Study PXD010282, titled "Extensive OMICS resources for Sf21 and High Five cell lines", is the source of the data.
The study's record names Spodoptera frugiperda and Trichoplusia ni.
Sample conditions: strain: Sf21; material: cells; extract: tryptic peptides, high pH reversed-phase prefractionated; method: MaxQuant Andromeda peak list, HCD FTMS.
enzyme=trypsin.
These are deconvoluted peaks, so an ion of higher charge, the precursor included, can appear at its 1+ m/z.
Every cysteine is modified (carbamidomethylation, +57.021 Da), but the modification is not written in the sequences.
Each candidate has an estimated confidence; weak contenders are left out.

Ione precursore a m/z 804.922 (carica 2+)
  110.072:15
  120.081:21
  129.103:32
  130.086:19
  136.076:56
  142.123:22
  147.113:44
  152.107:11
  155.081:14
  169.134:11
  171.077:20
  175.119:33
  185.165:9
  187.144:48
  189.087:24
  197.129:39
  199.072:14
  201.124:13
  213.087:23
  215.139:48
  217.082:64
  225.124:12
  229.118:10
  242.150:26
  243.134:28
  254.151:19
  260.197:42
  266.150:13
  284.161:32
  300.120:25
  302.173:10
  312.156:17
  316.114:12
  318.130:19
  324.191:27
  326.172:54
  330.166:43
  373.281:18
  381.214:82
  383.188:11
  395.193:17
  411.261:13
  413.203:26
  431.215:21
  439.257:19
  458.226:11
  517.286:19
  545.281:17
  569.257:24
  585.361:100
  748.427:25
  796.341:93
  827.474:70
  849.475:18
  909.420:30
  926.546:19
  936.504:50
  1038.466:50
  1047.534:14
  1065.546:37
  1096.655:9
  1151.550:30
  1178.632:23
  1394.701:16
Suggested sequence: LTSELESTYPDLIK (firm, 99%)
Elemental formula: C72H117N15O26
Calculated mass: 1607.8294 Da
Matched intensity: 49%
Bonds covered: 11 of 13
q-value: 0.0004
Neutral mass: 1607.829 Da
Peak labels:
  110.072:15 unknown
  120.081:21 unknown
  129.103:32 y1-H2O
  130.086:19 y1-NH3
  136.076:56 immonium Y
  142.123:22 unknown
  147.113:44 y1
  152.107:11 unknown
  155.081:14 unknown
  169.134:11 unknown
  171.077:20 unknown
  175.119:33 unknown
  185.165:9 unknown
  187.144:48 a2
  189.087:24 unknown
  197.129:39 b2-H2O
  199.072:14 unknown
  201.124:13 unknown
  213.087:23 unknown
  215.139:48 b2
  217.082:64 unknown
  225.124:12 unknown
  229.118:10 unknown
  242.150:26 unknown
  243.134:28 unknown
  254.151:19 unknown
  260.197:42 y2
  266.150:13 unknown
  284.161:32 b3-H2O
  300.120:25 int TSE-H2O
  302.173:10 b3
  312.156:17 int SEL-H2O
  316.114:12 unknown
  318.130:19 int TSE
  324.191:27 unknown
  326.172:54 int PDL
  330.166:43 int SEL
  373.281:18 y3
  381.214:82 unknown
  383.188:11 unknown
  395.193:17 unknown
  411.261:13 unknown
  413.203:26 b4-H2O
  431.215:21 b4
  439.257:19 int PDLI
  458.226:11 unknown
  517.286:19 unknown
  545.281:17 unknown
  569.257:24 unknown
  585.361:100 y5
  748.427:25 y6
  796.341:93 unknown
  827.474:70 unknown
  849.475:18 y7
  909.420:30 unknown
  926.546:19 unknown
  936.504:50 y8
  1038.466:50 unknown
  1047.534:14 y9-H2O
  1065.546:37 y9
  1096.655:9 unknown
  1151.550:30 unknown
  1178.632:23 y10
  1394.701:16 y12